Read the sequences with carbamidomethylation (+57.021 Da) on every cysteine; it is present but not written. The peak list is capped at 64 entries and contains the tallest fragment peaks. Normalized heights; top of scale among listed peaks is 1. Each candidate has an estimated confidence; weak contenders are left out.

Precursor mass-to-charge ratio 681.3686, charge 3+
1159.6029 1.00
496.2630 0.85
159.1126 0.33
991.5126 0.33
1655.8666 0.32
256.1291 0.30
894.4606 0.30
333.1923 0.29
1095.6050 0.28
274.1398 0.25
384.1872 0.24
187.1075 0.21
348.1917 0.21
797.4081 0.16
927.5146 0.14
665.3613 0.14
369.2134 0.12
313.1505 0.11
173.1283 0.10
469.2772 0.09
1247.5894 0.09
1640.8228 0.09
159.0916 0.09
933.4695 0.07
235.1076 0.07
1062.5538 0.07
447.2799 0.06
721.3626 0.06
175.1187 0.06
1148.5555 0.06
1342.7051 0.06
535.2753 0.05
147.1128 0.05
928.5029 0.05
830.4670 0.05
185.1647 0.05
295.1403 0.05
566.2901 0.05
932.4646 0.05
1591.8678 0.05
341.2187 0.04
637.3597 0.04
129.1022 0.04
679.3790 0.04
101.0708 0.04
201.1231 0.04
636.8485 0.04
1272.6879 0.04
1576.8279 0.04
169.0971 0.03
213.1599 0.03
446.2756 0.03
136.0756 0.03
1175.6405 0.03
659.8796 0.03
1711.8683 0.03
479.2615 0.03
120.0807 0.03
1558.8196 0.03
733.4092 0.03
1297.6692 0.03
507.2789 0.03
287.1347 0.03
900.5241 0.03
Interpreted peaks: y1 +R = 175.1187, y7 = 797.4081, y8 +P = 894.4606, y9 +P = 991.5126, y9(2+) = 496.2630, y10 +A = 1062.5538, y11 +P = 1159.6029, y12 +L = 1272.6879, y12(2+) = 636.8485, y15 +SQA = 1558.8196, y16 +P = 1655.8666, y18(2+) +SL = 928.5029, b2 +SV = 187.1075, b3 +S = 274.1398, y7-CH4SO = 733.4092, y8-CH4SO = 830.4670, y9-CH4SO = 927.5146, y11-CH4SO = 1095.6050, y16-CH4SO = 1591.8678, b2-H2O = 169.0971, b3-H2O = 256.1291, b4-H2O = 369.2134, a2 = 159.1126, internal-SL-CO = 173.1283, internal-SL = 201.1231, internal-SQA = 287.1347, internal-PSQ-H2O = 295.1403, internal-PSQ = 313.1505, internal-PSQA = 384.1872, Imm-Q = 101.0708
Peptide matches:
1. SVSLPSQALPAPPPGHM(ox)AIR [0.98]
Intensity explained: 72%
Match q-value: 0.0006
Measured neutral mass: 2041.084 Da

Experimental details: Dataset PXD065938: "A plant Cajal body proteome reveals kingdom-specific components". The sample under study is from Nicotiana benthamiana. Sample details: material: leaf nuclear fractions and isolated Cajal bodies; extract: fluorescence-activated sorted nuclei and particles, crosslink reversed; method: label-free, Orbitrap Exploris 480, top20 HCD; pooled peak list. Digestion: trypsin. Peaks come from MaxQuant's processed lists, in which most multiply charged fragments are given as 1+.